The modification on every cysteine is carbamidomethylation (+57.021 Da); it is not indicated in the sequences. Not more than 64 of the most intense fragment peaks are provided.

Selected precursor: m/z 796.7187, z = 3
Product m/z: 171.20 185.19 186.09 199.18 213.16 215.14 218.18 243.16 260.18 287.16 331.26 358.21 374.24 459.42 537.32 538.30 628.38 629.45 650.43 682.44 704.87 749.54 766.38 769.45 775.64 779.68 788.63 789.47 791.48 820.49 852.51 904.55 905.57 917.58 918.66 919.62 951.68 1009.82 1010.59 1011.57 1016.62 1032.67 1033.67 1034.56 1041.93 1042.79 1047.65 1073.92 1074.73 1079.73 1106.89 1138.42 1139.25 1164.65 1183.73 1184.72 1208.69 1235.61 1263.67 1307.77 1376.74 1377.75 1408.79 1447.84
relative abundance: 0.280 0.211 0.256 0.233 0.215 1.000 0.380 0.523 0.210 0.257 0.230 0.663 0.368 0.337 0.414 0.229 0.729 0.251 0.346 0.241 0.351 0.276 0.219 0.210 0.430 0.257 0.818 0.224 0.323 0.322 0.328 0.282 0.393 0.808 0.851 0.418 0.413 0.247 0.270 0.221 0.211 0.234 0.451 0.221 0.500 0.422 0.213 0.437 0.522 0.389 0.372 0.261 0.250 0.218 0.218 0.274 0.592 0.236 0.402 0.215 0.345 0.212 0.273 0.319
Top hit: IEDMAM(+15.99)M(+15.99)THLHEPAVLYNLK
Certainty: 45%
Other contenders: IEDM(+15.99)AM(+15.99)MTHLHEPAVLYNLK (30%); IEDM(+15.99)AMM(+15.99)THLHEPAVLYNLK (20%)
The peaks do not settle the modification site.
What each peak is under the best match: y2 +LK = 260.18; y3 +N = 374.24; y4 +Y = 537.32; y5 +L = 650.43; y6 +V = 749.54; y7 +A = 820.49; y8 +P = 917.58; y8²⁺ = 459.42; y10 +HE = 1183.73; y18²⁺ = 1073.92; y19²⁺ +E = 1138.42; b2 +IE = 243.16; b3 +D = 358.21; a2 = 215.14

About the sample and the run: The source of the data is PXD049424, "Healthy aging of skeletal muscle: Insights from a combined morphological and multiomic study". The sample comes from Homo sapiens. Label-free proteomic profiling of healthy human skeletal muscle biopsies from two groups, to describe molecular differences in muscle under physiological conditions. The proteomes of the two groups were compared as part of a combined morphological, transcriptomic and proteomic study. The sample: material: skeletal muscle biopsy; clinical group: healthy (no neuromuscular disorder); extract: whole tissue protein lysate, tryptic digest. Enzyme used for proteolysis: trypsin. Data were collected with HCD fragmentation on Orbitrap Fusion Lumos. Low-resolution MS/MS; allow 0.5 m/z on fragment masses.